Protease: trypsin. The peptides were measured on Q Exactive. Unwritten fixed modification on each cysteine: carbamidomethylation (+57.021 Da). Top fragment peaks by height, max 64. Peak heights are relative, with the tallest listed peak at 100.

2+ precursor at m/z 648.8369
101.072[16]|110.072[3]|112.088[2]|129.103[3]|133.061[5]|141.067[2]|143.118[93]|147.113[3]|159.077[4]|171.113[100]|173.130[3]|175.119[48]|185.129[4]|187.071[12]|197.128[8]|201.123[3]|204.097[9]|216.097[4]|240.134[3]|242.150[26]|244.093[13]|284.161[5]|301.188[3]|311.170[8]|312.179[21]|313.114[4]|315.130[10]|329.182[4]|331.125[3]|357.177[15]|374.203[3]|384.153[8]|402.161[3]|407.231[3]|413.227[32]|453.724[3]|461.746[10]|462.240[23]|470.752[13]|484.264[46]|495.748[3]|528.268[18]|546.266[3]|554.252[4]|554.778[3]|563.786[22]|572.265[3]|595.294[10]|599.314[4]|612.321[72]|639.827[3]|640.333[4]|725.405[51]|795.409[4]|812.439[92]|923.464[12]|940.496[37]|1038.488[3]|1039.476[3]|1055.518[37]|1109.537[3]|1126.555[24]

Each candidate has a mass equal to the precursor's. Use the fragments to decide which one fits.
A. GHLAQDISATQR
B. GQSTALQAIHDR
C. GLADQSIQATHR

Result: C, GLADQSIQATHR. The number of matched b and y ions is 1 for A, 1 for B and 17 for C.

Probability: 0.99
Assignments:
y1 175.119
y2 312.179
y3 413.227
y4 484.264
y5 612.321
y6 725.405
y7 812.439
y8 940.496
y8++ 470.752
y9 1055.518
y9++ 528.268
y10 1126.555
y10++ 563.786
b2 171.113
b3 242.150
b4 357.177
b6 572.265
y5-NH3 595.294
y8-NH3 923.464
y8-H2O++ 461.746
y8-NH3++ 462.240
y9-NH3 1038.488
y10-NH3 1109.537
y10-H2O++ 554.778
b6-H2O 554.252
b8-H2O 795.409
a2 143.118
a4 329.182
prec-H2O++ 639.827
int(AD-CO) 159.077
int(SI-CO) 173.130
int(LA) 185.129
int(AD) 187.071
int(SI) 201.123
int(QS) 216.097
int(DQ) 244.093
int(DQS-H2O) 313.114
int(ADQ) 315.130
int(DQS) 331.125
int(ADQS) 402.161
imm(Q) 101.072
imm(H) 110.072
imm(R-NH3) 112.088
prec-H2O++ 13C 640.333